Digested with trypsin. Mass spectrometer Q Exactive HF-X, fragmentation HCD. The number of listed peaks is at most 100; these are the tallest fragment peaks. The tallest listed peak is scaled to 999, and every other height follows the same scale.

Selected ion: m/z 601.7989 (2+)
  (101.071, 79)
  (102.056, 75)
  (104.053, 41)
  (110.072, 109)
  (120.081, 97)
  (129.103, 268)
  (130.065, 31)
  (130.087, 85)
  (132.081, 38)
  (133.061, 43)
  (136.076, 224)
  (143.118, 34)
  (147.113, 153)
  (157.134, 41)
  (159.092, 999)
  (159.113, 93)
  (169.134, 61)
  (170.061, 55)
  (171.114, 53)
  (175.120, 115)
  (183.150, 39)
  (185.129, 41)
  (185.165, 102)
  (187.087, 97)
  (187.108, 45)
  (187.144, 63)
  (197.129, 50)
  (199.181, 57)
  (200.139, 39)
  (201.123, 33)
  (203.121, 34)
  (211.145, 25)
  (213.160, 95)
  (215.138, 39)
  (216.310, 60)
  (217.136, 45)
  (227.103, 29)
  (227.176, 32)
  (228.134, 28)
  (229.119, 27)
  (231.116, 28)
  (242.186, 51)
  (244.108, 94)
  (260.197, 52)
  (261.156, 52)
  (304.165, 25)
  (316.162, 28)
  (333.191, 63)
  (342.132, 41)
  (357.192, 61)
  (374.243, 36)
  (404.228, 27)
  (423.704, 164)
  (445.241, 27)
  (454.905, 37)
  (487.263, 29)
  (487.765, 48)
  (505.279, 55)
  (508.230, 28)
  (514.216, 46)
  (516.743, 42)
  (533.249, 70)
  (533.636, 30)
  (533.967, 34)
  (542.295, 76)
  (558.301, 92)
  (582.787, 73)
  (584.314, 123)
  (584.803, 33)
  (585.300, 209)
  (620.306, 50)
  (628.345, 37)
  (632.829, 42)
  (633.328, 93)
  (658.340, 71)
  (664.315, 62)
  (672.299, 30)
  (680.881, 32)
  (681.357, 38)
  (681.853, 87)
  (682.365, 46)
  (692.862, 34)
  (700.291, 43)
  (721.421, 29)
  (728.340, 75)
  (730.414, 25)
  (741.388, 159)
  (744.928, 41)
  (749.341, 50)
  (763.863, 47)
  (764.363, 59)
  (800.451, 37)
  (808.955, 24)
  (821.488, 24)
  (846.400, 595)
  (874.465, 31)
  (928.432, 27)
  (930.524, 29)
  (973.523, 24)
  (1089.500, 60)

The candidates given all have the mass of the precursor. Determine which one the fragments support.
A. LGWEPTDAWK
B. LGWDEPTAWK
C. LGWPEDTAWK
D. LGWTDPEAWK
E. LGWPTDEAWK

Choose C, LGWPEDTAWK. Matched b and y fragment ions: 10 for A, 10 for B, 12 for C, 9 for D and 10 for E.

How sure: 99%
Assignments:
* 102.056 = immonium E
* 129.103 = y1-H2O
* 130.087 = y1-NH3
* 143.118 = a2
* 147.113 = y1
* 159.092 = immonium W
* 171.114 = b2
* 316.162 = y2-NH3
* 333.191 = y2
* 342.132 = int(PED)
* 357.192 = b3
* 404.228 = y3
* 423.704 = y7++
* 487.263 = y4-H2O
* 505.279 = y4
* 508.230 = y8-NH3++
* 514.216 = int(PEDTA)
* 516.743 = y8++
* 620.306 = y5
* 700.291 = int(PEDTAW)
* 749.341 = y6
* 846.400 = y7
* 1089.500 = y9